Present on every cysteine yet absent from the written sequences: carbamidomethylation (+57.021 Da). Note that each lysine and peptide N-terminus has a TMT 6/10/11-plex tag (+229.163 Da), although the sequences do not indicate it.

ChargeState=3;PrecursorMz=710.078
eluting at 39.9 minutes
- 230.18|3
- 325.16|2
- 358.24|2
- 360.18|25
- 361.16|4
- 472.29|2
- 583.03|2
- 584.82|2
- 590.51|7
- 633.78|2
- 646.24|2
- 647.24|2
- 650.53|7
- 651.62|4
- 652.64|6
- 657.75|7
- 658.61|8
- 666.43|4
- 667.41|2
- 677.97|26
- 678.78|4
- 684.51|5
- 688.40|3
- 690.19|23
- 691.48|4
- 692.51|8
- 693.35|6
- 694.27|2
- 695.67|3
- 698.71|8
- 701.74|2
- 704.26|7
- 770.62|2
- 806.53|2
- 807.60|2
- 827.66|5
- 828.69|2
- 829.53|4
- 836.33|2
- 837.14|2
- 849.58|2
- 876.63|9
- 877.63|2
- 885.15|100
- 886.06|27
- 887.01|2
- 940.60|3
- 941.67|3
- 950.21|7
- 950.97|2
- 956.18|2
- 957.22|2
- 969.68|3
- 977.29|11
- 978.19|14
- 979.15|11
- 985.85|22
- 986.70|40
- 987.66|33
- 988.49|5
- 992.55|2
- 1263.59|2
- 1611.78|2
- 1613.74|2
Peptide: QNKPQKQNDGQR, probability 99%
Modifications: only the fixed ones
Formula: C81[13C]12H157N26[15N]3O27
Calculated monoisotopic mass: 2127.2117 Da
Share of listed intensity explained: 33%
Cleavages seen: 7 of 11
From protein: Bifunctional glutamate/proline--tRNA ligase (EPRS1, P07814)
Species: Homo sapiens
Assignments: 360.18 [y3] | 650.53 [y9++] | 358.24 [b1] | 472.29 [b2] | 829.53 [b3] | 770.62 [b7++] | 827.66 [b8++] | 885.15 [b9++] | 977.29 [b11++] | 704.26 [parent-H2O+++] | 361.16 [y3 isotope]

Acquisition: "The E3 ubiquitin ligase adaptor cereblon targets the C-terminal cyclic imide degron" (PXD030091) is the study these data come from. Organisms in this study: Homo sapiens and Bos taurus. Digestion enzyme: trypsin. Precursors were fragmented using CID; instrument: Orbitrap Fusion Lumos. Expect fragment mass errors of up to 0.5 m/z.